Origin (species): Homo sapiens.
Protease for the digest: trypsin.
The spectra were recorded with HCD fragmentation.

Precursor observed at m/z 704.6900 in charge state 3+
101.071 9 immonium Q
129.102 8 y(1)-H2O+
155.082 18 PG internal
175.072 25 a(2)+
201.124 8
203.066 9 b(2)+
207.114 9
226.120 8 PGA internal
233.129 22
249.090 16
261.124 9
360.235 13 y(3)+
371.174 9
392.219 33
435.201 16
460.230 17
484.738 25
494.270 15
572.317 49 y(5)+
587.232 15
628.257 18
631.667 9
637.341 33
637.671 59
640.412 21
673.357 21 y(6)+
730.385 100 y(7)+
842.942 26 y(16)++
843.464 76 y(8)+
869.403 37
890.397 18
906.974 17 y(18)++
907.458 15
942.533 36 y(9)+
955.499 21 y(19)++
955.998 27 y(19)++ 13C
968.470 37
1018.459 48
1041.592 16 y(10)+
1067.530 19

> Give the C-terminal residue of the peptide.
Lysine, i.e. K.

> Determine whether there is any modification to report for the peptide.
Nope.

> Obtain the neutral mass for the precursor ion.
2111.048 Da [(m/z − 1.00728) × 3].

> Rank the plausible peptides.
DSPGASEEGLQVVLGTPDRGK
Confidence: 99%
Other candidates: none close

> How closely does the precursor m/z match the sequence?
With a calculated m/z of 704.6904, the error comes to -0.6 ppm.

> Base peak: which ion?
mz=730.385; ion=y(7)+; description=the last 7 residues (GTPDRGK), charge 1+

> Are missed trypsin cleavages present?
Missed cleavages: 1; C-terminal to R19.

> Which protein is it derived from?
Ankyrin repeat domain-containing protein SOWAHB (SOWAHB, A6NEL2), residues 414 to 434.